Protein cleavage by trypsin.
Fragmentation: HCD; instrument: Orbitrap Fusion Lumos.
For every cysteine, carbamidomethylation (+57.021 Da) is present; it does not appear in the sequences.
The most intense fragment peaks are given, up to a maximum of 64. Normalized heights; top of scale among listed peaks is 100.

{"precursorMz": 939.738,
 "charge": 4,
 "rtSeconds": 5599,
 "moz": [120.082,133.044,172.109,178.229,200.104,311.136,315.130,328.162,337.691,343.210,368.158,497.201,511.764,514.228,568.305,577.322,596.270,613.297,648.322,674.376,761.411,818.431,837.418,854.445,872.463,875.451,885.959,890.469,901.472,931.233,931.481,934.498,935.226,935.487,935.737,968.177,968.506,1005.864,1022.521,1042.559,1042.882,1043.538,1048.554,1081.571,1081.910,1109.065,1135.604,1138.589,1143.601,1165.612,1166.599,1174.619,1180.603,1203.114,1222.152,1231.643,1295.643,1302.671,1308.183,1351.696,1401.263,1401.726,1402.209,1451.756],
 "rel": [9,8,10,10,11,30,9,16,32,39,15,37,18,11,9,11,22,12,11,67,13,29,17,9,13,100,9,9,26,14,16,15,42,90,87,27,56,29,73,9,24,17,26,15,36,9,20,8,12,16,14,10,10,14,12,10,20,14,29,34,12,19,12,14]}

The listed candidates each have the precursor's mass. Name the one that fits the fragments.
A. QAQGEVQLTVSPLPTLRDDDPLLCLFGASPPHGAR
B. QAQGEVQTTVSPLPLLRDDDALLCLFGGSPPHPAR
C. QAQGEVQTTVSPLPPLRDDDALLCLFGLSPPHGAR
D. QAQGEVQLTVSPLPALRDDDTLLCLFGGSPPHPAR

Select D (QAQGEVQLTVSPLPALRDDDTLLCLFGGSPPHPAR).

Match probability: 99%
Fragment matches: 120.08 = immonium F | 133.04 = immonium C(cam) | 172.11 = y3²⁺ | 200.10 = b2 | 311.14 = b3-NH3 | 315.13 = QGE internal | 328.16 = b3 | 337.69 = y6²⁺ | 343.21 = y3 | 368.16 = b4-NH3 | 497.20 = b5-NH3 | 511.76 = y10²⁺ | 514.23 = b5 | 568.31 = y11²⁺ | 577.32 = y5 | 596.27 = b6-NH3 | 613.30 = b6 | 648.32 = y12²⁺ | 674.38 = y6 | 761.41 = y7 | 818.43 = y8 | 837.42 = b8-NH3 | 854.45 = b8 | 872.46 = y24³⁺ | 875.45 = y9 | 901.47 = y25³⁺ | 934.50 = y26³⁺ | 935.23 = p-H2O⁴⁺ | 935.49 = p-NH3⁴⁺ | 935.74 = p-NH3⁴⁺ isotope | 968.18 = y27³⁺ | 968.51 = y27³⁺ isotope | 1005.86 = y28³⁺ | 1022.52 = y10 | 1048.55 = y29³⁺ | 1081.57 = y30³⁺ | 1081.91 = y30³⁺ isotope | 1109.07 = b21-H2O²⁺ | 1135.60 = y11 | 1138.59 = b32³⁺ | 1143.60 = y32³⁺ | 1165.61 = b22-H2O²⁺ | 1174.62 = b22²⁺ | 1203.11 = y22²⁺ | 1222.15 = b23-H2O²⁺ | 1295.64 = y12 | 1302.67 = b24-NH3²⁺ | 1308.18 = y24²⁺ | 1351.70 = y25²⁺ | 1451.76 = y27²⁺